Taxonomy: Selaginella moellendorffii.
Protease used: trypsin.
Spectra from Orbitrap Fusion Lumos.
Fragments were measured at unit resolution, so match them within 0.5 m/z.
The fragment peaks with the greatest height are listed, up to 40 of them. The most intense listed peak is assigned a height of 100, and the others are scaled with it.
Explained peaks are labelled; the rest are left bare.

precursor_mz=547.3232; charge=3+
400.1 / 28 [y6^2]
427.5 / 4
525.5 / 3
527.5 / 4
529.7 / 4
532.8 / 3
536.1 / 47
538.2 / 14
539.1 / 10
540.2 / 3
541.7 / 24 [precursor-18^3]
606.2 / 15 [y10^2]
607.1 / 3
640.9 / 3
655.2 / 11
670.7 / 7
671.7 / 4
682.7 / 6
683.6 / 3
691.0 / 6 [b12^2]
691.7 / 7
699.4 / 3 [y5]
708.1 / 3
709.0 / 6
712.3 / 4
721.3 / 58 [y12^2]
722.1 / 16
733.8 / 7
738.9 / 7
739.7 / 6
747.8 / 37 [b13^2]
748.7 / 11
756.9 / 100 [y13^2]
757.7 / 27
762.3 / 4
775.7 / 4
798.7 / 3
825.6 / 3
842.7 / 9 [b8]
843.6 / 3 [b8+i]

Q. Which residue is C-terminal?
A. Lysine, written K.

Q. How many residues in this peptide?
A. 14 residues in total.

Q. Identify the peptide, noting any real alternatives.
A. KATELGLEVRPWIK (confidence 99%)

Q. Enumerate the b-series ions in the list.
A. b8, b12 and b13.

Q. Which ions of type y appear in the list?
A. y5, y6, y10, y12 and y13.

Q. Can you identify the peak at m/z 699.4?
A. m/z 699.4 is labelled y5, which refers to the last 5 residues (RPWIK), charge 1+.